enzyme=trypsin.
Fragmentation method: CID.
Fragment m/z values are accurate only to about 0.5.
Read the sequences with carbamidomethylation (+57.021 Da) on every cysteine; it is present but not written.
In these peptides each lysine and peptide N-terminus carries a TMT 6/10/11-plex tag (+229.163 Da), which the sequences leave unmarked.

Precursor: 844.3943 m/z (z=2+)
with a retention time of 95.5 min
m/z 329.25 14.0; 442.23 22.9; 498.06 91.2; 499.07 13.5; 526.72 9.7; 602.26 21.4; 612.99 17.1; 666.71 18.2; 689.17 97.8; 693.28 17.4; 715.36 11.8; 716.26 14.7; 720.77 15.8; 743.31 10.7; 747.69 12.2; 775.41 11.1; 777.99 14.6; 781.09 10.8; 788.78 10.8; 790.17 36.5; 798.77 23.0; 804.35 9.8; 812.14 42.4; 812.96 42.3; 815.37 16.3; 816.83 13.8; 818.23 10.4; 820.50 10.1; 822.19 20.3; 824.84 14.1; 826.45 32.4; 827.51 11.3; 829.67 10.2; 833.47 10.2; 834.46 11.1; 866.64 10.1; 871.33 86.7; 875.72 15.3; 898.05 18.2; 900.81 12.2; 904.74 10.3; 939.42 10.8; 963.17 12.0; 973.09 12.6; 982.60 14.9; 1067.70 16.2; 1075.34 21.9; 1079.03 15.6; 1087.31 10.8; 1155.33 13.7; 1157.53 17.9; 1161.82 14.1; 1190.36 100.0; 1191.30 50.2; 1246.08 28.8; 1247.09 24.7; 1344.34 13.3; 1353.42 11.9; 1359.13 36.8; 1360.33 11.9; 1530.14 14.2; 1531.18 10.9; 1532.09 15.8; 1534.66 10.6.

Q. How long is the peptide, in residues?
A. 11 residues in total.

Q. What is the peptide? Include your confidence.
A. {"VICICAEDYCR": "99%"}

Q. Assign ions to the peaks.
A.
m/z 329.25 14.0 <b1>; 442.23 22.9 <b2>; 498.06 91.2 <y3>; 499.07 13.5 <y3 iso1>; 526.72 9.7 <unassigned>; 602.26 21.4 <b3>; 612.99 17.1 <y4>; 666.71 18.2 <unassigned>; 689.17 97.8 <unassigned>; 693.28 17.4 <unassigned>; 715.36 11.8 <b4>; 716.26 14.7 <unassigned>; 720.77 15.8 <unassigned>; 743.31 10.7 <unassigned>; 747.69 12.2 <unassigned>; 775.41 11.1 <unassigned>; 777.99 14.6 <unassigned>; 781.09 10.8 <unassigned>; 788.78 10.8 <unassigned>; 790.17 36.5 <unassigned>; 798.77 23.0 <unassigned>; 804.35 9.8 <unassigned>; 812.14 42.4 <unassigned>; 812.96 42.3 <unassigned>; 815.37 16.3 <unassigned>; 816.83 13.8 <unassigned>; 818.23 10.4 <unassigned>; 820.50 10.1 <unassigned>; 822.19 20.3 <unassigned>; 824.84 14.1 <unassigned>; 826.45 32.4 <unassigned>; 827.51 11.3 <unassigned>; 829.67 10.2 <unassigned>; 833.47 10.2 <unassigned>; 834.46 11.1 <unassigned>; 866.64 10.1 <unassigned>; 871.33 86.7 <unassigned>; 875.72 15.3 <unassigned>; 898.05 18.2 <unassigned>; 900.81 12.2 <unassigned>; 904.74 10.3 <unassigned>; 939.42 10.8 <unassigned>; 963.17 12.0 <unassigned>; 973.09 12.6 <y7>; 982.60 14.9 <unassigned>; 1067.70 16.2 <unassigned>; 1075.34 21.9 <b7>; 1079.03 15.6 <unassigned>; 1087.31 10.8 <unassigned>; 1155.33 13.7 <unassigned>; 1157.53 17.9 <unassigned>; 1161.82 14.1 <unassigned>; 1190.36 100.0 <b8>; 1191.30 50.2 <b8 iso1>; 1246.08 28.8 <y9>; 1247.09 24.7 <y9 iso1>; 1344.34 13.3 <unassigned>; 1353.42 11.9 <b9>; 1359.13 36.8 <y10>; 1360.33 11.9 <unassigned>; 1530.14 14.2 <unassigned>; 1531.18 10.9 <unassigned>; 1532.09 15.8 <unassigned>; 1534.66 10.6 <unassigned>.

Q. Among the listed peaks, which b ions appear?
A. b1, b2, b3, b4, b7, b8 and b9.

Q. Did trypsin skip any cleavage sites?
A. No missed sites.

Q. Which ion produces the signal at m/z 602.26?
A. You are looking at b3 at m/z 602.26, which corresponds to the first 3 residues (VIC), charge 1+.